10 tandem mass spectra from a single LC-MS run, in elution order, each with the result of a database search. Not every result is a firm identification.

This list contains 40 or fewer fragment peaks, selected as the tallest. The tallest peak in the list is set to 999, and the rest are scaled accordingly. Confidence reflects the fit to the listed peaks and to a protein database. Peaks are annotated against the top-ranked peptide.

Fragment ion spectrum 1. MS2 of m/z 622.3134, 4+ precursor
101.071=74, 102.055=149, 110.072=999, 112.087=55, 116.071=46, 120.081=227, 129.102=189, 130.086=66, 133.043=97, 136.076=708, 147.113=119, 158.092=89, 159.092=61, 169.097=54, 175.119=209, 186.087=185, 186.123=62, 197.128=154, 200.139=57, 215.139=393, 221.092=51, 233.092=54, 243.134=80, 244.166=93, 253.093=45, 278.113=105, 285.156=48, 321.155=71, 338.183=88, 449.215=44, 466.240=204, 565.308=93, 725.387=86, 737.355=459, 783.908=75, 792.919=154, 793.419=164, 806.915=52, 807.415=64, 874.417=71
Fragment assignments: {"y1 +R": 175.12, "y2 +Y": 338.18, "y3 +Q": 466.24, "y4 +V": 565.31, "y6 +N(deam)G": 737.36, "y7 +H": 874.42, "b2 +EL": 243.13, "b12^2": 725.39, "b13^2 +Y": 806.92, "y1-NH3": 158.09, "y2-NH3": 321.16, "y3-NH3": 449.22, "a1": 102.06, "a2": 215.14, "int(AN)": 186.09, "int(HN(deam))": 253.09, "int(GVQ)": 285.16, "immonium Q": 101.07, "immonium H": 110.07, "immonium R-NH3": 112.09, "immonium C(cam)": 133.04, "immonium Y": 136.08, "b13^2+i": 807.42}
Call: ELANELRRPPLC(cam)YHN(deam)GVQYR
Assignment confidence: probable, 85%
Matched intensity: 72% | Neutral mass: 2485.224 Da | Stretches of unproven order: E1-L2, A3-C12, N15-G16

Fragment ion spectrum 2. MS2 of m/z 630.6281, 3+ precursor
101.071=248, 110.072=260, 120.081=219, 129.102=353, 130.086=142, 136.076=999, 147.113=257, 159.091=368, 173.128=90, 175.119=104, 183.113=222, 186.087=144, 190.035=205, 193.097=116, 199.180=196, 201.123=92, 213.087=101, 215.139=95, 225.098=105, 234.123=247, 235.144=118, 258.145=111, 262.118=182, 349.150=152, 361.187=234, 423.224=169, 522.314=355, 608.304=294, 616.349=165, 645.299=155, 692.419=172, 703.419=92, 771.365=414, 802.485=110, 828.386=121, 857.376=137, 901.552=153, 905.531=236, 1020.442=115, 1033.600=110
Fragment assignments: {"y1 +K": 147.11, "y3 +FE": 423.22, "y5 +GQ": 608.30, "y6 +Y": 771.37, "b2 +VT": 201.12, "b5 +YH(cam)S": 645.30, "b7 +PD": 857.38, "b8 +Y": 1020.44, "y1-H2O": 129.10, "y1-NH3": 130.09, "y2-H2O": 258.15, "b2-H2O": 183.11, "a2": 173.13, "int(GQ)": 186.09, "int(PD)": 213.09, "int(YGQ)": 349.15, "immonium Q": 101.07, "immonium H": 110.07, "immonium F": 120.08, "immonium Y": 136.08}
Call: VTYH(cam)SPDYVYGQFEK
Assignment confidence: likely, 65%
Neutral mass: 1888.862 Da

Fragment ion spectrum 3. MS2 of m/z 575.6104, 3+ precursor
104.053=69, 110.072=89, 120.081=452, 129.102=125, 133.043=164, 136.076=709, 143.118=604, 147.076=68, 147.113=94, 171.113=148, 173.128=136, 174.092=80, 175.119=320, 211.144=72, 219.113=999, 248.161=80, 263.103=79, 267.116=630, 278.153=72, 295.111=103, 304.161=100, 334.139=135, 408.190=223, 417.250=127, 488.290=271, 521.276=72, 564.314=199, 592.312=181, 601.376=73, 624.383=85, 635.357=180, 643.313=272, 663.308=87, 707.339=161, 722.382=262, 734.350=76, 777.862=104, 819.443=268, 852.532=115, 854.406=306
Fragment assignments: {"y1 +R": 175.12, "y2 +E": 304.16, "y3 +L": 417.25, "y4 +F": 564.31, "y5 +A": 635.36, "y6 +S": 722.38, "y7 +P": 819.44, "y12^2": 663.31, "y14^2 +TQ": 777.86, "b2 +GI": 171.11, "a2": 143.12, "immonium F": 120.08}
Call: GITQGPNESPSAFLER with a sodium ion in place of a proton (+21.982 Da); the site is not settled
Assignment confidence: probable, 90%
Neutral mass: 1723.809 Da

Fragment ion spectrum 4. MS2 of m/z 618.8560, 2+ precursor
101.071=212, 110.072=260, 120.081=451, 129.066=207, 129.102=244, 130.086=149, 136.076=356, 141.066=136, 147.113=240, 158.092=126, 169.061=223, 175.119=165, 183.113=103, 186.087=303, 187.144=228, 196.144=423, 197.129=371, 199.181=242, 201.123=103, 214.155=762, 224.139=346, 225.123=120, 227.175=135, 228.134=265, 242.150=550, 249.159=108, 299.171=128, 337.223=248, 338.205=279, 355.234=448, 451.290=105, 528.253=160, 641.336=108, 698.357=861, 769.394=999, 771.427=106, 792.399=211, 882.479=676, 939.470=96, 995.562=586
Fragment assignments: {"y1 +R": 175.12, "y5": 528.25, "y6 +L": 641.34, "y7 +G": 698.36, "y8 +A": 769.39, "y9 +L": 882.48, "y10 +L": 995.56, "b2 +QL": 242.15, "b3 +L": 355.23, "y1-NH3": 158.09, "b2-H2O": 224.14, "b2-NH3": 225.12, "b3-H2O": 337.22, "b3-NH3": 338.21, "b4-NH3": 451.29, "a1": 101.07, "a2": 214.16, "int(AG)": 129.07, "int(N(-nh3)A-CO)": 141.07, "int(N(-nh3)A)": 169.06, "int(LL-CO)": 199.18, "int(LL)": 227.18, "int(GLQ)": 299.17}
Call: QLLLAGLQN(-nh3)AGR
Assignment confidence: possible, 55%
Other contenders: QLLLAGLQ(-nh3)NAGR [unlikely, 15%]
Too few site-determining ions to place the modification firmly.
Neutral mass: 1235.697 Da

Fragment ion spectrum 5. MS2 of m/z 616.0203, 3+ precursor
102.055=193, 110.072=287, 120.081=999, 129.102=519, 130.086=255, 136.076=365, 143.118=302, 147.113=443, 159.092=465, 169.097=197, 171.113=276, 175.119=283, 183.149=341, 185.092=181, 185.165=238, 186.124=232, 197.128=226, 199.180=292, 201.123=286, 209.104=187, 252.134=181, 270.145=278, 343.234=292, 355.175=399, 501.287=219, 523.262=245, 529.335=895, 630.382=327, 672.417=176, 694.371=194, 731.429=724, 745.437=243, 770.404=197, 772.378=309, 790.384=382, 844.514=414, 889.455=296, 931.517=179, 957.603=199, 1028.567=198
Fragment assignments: {"y1 +K": 147.11, "y5": 529.34, "y6 +T": 630.38, "y7 +T": 731.43, "y8 +L": 844.51, "y9 +L": 957.60, "b6": 790.38, "b7 +V": 889.46, "y1-H2O": 129.10, "y1-NH3": 130.09, "b2-NH3": 355.18, "b6-H2O": 772.38, "int(KG)": 186.12, "int(TV)": 201.12, "int(PTA-H2O)": 252.13, "int(PTA)": 270.15, "immonium Y": 136.08, "immonium W": 159.09}
Call: (cam)-WKGPYTVLLTTPTALK
Assignment confidence: unlikely, 35%
Other contenders: WK(cam)GPYTVLLTTPTALK [unlikely, 5%]
Too few site-determining ions to place the modification firmly.
Neutral mass: 1845.039 Da

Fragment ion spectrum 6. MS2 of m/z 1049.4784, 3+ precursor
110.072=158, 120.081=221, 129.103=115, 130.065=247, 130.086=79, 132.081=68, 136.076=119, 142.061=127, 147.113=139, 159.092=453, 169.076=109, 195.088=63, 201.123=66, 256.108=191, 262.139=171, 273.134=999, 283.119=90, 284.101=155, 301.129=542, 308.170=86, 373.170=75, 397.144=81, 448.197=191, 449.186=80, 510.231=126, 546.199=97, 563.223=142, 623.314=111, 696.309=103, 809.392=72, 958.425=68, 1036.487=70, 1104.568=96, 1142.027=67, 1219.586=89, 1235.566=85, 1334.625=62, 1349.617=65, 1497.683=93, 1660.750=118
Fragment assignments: {"y1 +K": 147.11, "y2 +D": 262.14, "y9": 1104.57, "y10 +D": 1219.59, "y11 +D": 1334.63, "y12 +Y": 1497.68, "y13 +Y": 1660.75, "y19^2": 1142.03, "b2 +NW": 301.13, "b3 +F": 448.20, "b4 +D": 563.22, "y1-H2O": 129.10, "y1-NH3": 130.09, "y3-H2O": 373.17, "b2-H2O": 283.12, "b2-NH3": 284.10, "b4-NH3": 546.20, "a2": 273.13, "int(GH)": 195.09, "int(SI)": 201.12, "int(GHL)": 308.17, "int(SDGH)": 397.14, "immonium H": 110.07, "immonium F": 120.08, "immonium Y": 136.08, "immonium W": 159.09}
Call: NWFDLWSDGHLIYYDDQTRQSIEDK picked at isotope +2
Assignment confidence: probable, 90%
Matched intensity: 75% | Neutral mass: 3145.413 Da (M+2 peak) | Stretches of unproven order: N1-W2, L5-W6, S7-I12, Q17-E23

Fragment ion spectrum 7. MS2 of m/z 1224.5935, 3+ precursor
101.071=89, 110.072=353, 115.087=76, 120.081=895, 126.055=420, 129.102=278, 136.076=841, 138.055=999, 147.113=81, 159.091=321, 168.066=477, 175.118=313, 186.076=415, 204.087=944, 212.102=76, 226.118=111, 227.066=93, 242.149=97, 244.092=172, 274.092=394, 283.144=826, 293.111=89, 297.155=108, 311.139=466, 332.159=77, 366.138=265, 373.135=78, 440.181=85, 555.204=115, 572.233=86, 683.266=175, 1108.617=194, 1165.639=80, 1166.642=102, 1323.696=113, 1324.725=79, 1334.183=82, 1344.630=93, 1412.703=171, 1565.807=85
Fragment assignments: {"y1 +R": 175.12, "y9": 1108.62, "y10 +G": 1165.64, "y12 +GT": 1323.70, "y23^2": 1334.18, "b2 +FY": 311.14, "b3 +E": 440.18, "b4 +D": 555.20, "b5 +Q": 683.27, "a2": 283.14, "int(PQ)": 226.12, "int(QL)": 242.15, "int(DQ)": 244.09, "int(YE)": 293.11, "int(PQA)": 297.16, "int(EDQ)": 373.14, "immonium Q": 101.07, "immonium H": 110.07, "immonium F": 120.08, "immonium Y": 136.08, "immonium W": 159.09, "y10+i": 1166.64}
Call: FYEDQYGVSLFNSMRHEIEGTGPPQAQLLWR picked at isotope +3
Assignment confidence: likely, 80%
Other contenders: FYEDQYGVSLFN(deam)SMRHEIEGTGPPQAQLLWR picked at isotope +2 [unlikely, 10%]
The 1 Da shift has two readings: isotope or deamidation.
Neutral mass: 3670.759 Da (M+3 peak)

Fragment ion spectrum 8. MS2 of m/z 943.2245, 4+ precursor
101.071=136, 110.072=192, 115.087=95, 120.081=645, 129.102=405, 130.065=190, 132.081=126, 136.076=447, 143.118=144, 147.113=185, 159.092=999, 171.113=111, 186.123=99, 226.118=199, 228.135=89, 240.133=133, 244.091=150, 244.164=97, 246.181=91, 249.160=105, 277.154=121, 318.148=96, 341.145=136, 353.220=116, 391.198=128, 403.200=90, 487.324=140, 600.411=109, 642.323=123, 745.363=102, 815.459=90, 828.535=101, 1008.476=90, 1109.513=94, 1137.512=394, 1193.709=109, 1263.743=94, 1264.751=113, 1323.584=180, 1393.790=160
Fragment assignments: {"y1 +K": 147.11, "y2 +V": 246.18, "y4 +LQ": 487.32, "y4^2": 244.16, "y5 +I": 600.41, "y7 +DI": 828.54, "b8": 1008.48, "b9 +E": 1137.51, "b10 +W": 1323.58, "y1-H2O": 129.10, "a9": 1109.51, "int(PQ)": 226.12, "int(NL)": 228.14, "int(QD)": 244.09, "int(PQD)": 341.15, "int(PTFG)": 403.20, "immonium Q": 101.07, "immonium F": 120.08, "immonium W": 159.09}
Call: RWVTFC(cam)SAEWPTFGVGWPQDGTFNLDIILQVK picked at isotope +2
Assignment confidence: probable, 85%
Matched intensity: 60% | Neutral mass: 3768.869 Da (M+2 peak) | Stretches of unproven order: R1-A8, P11-L25, D26-I27, L29-Q30

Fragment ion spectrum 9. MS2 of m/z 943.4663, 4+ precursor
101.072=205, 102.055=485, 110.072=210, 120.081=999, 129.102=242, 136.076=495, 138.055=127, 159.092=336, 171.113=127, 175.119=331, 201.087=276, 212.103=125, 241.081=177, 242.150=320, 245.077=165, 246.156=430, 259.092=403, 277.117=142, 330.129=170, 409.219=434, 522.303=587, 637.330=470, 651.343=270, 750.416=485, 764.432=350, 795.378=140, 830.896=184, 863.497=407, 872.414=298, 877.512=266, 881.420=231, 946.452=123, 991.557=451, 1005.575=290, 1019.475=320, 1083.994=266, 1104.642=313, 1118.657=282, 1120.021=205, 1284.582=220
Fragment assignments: {"y1 +R": 175.12, "y2 +A": 246.16, "y3 +Y": 409.22, "y4 +L": 522.30, "y5 +E": 651.34, "y6 +L": 764.43, "y7 +I": 877.51, "y8 +Q": 1005.58, "y9 +L": 1118.66, "b13^2": 795.38, "b14^2 +A": 830.90, "b15^2 +T": 881.42, "b17^2 +FE": 1019.48, "b18^2 +E": 1083.99, "b15-H2O^2": 872.41, "int(EA)": 201.09, "int(EE-H2O)": 241.08, "int(LQ)": 242.15, "int(DE)": 245.08, "int(EE)": 259.09, "int(EF)": 277.12, "int(EEA)": 330.13, "immonium Q": 101.07, "immonium E": 102.06, "immonium H": 110.07, "immonium F": 120.08, "immonium Y": 136.08, "immonium W": 159.09}
Call: TREFLWQEGHSAFATFEEAADEVLQILELYAR picked at isotope +1
Assignment confidence: probable, 90%
Matched intensity: 73% | Neutral mass: 3769.836 Da (M+1 peak) | Stretches of unproven order: T1-F13, F16-E17, A19-V23

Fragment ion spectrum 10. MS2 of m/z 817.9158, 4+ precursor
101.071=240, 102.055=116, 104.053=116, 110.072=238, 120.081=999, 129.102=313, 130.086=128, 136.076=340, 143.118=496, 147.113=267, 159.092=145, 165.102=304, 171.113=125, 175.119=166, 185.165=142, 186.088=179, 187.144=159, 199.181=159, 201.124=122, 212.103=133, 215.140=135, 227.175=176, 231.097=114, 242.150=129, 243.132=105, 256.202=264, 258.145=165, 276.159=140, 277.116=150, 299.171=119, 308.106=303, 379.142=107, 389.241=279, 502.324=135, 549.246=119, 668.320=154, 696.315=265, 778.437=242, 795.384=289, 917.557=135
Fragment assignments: {"y1 +K": 147.11, "y2 +E": 276.16, "y3 +L": 389.24, "y4 +I": 502.32, "y6 +FE": 778.44, "b2 +FC(cam)": 308.11, "b6": 696.32, "b7 +V": 795.38, "y1-H2O": 129.10, "y1-NH3": 130.09, "y2-H2O": 258.15, "a6": 668.32, "int(GL-CO)": 143.12, "int(GL)": 171.11, "int(GQ)": 186.09, "int(IL-CO)": 199.18, "int(EI-CO)": 215.14, "int(IL)": 227.18, "int(TE)": 231.10, "int(AGL)": 242.15, "int(EI)": 243.13, "int(FE)": 277.12, "int(IGQ)": 299.17, "int(C(cam)FA)": 379.14, "immonium Q": 101.07, "immonium E": 102.06, "immonium M": 104.05, "immonium H": 110.07, "immonium F": 120.08}
Call: FC(cam)FAGLVIGQTEVDIMSHATQAIFEILEK picked at isotope +1
Assignment confidence: probable, 85%
Matched intensity: 76% | Neutral mass: 3267.634 Da (M+1 peak) | Stretches of unproven order: F1-C2, F3-L6, I8-I23, F24-E25

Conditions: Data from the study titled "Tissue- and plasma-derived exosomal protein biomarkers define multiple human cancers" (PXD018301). Species in the dataset: Homo sapiens and Mus musculus. Sample details: strain: Pan02 (pancreatic cancer cell line); material: exosomes from cell culture supernatant; extract: sequential ultracentrifugation, tryptic digest. The proteins underwent trypsin digestion. Method used for fragmentation: HCD.